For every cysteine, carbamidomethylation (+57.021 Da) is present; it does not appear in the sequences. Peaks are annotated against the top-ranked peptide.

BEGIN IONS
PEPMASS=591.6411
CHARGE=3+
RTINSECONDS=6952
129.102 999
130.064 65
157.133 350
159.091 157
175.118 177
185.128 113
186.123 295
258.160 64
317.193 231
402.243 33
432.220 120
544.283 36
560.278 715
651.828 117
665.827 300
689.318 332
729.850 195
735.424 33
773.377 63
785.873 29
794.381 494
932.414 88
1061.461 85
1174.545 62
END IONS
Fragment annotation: [(159.091, "imm. W"), (175.118, "y1"), (186.123, "b2"), (317.193, "y3"), (432.220, "y4"), (560.278, "y6"), (651.828, "y12²⁺"), (689.318, "y7"), (785.873, "y14-NH3²⁺"), (932.414, "y9"), (1061.461, "y10"), (1174.545, "y11")]
Sequence: GKWVKIEGWEGADAAR [very high]
Modified residues: none | Calculated monoisotopic mass: 1771.9006 Da | Precursor mass error: +0.5 ppm | Explained intensity: 47% | Cleavages seen: 10 of 15 | From protein: Inorganic pyrophosphatase (ppa, Q88QF6)

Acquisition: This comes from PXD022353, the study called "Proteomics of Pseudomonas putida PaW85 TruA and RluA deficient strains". Species: Pseudomonas putida KT2440. Sample details: strain: PaW85 (KT2440 isogenic); material: whole cells; genotype: rluA deletion; medium: M9 glucose + casamino acids; time: mid-log phase. The digestion used trypsin. The data come from LTQ Orbitrap XL.